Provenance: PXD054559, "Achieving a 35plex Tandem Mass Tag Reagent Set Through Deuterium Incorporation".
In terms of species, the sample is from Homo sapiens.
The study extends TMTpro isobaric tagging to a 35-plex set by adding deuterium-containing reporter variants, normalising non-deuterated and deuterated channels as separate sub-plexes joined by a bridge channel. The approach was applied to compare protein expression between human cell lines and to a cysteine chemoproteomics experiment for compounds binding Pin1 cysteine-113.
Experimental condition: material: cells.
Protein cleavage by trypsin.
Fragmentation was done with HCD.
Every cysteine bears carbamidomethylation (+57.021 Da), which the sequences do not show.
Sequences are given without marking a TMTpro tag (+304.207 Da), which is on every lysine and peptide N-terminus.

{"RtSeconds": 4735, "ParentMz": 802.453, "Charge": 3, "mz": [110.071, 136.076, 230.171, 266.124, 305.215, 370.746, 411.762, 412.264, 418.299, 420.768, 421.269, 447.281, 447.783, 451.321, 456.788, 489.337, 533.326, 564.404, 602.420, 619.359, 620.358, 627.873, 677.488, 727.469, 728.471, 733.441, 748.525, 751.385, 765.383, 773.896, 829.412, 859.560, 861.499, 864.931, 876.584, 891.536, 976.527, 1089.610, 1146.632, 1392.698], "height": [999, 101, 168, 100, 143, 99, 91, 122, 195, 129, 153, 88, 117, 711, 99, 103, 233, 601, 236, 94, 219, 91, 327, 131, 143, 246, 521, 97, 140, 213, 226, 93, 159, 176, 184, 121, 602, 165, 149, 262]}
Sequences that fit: {"LDSLQDIGMDHQALLK": "confident, 99%"}
Mods: only the fixed ones
Formula: C93[13C]14H179N23[15N]4O32S
Matched intensity: 73%
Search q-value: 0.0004
Protein match: Nucleobindin-2 (NUCB2, P80303)
Position in protein: 122-137
Observed mass: 2404.337 Da
Order not fixed by the main ion series: M9-D10
Assignments: 110.071 = imm. H, 451.321 = y1, 976.527 = b6, 564.404 = y2, 748.525 = y4, 677.488 = y3, 1392.698 = b10, 733.441 = b4, 533.326 = b2, 829.412 = b12++, 620.358 = b3, 418.299 = b1, 876.584 = y5, 864.931 = b13++, 1089.610 = b7, 861.499 = b5, 1146.632 = b8, 305.215 = intact tag, 765.383 = b11++, 266.124 = internal HQ, 859.560 = y5-NH3